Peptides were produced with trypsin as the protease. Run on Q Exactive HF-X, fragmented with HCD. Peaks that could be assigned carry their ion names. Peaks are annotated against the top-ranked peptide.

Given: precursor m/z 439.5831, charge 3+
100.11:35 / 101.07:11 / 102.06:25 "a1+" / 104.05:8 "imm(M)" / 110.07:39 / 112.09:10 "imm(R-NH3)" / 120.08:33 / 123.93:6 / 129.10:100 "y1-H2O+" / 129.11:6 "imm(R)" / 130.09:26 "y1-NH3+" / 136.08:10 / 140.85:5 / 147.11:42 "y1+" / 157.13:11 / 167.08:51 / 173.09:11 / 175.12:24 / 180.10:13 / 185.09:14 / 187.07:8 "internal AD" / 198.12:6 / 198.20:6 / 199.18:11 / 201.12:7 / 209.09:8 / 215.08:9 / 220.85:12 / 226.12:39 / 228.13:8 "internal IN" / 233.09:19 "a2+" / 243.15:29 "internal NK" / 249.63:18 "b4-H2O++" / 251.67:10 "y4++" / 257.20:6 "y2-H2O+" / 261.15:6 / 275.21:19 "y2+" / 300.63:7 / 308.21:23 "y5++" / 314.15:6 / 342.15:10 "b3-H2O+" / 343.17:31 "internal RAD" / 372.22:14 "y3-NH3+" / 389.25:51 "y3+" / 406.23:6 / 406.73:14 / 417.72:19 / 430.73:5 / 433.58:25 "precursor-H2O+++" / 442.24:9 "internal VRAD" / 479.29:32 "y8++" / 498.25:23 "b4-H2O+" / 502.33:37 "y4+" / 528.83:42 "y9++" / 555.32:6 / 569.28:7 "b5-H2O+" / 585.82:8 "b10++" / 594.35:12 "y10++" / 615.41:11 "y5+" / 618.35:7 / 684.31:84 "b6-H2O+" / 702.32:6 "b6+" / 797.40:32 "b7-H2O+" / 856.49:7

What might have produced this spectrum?
EMVRADLINKK
ID confidence: 99%
Close rivals: n/a

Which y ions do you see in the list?
y1, y2, y3, y4, y5, y8, y9 and y10.

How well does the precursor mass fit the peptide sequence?
Error -0.6 ppm vs. calculated m/z 439.5833.

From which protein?
Phenylalanine--tRNA ligase beta subunit (FARSB, Q9NSD9), residues 307 to 317.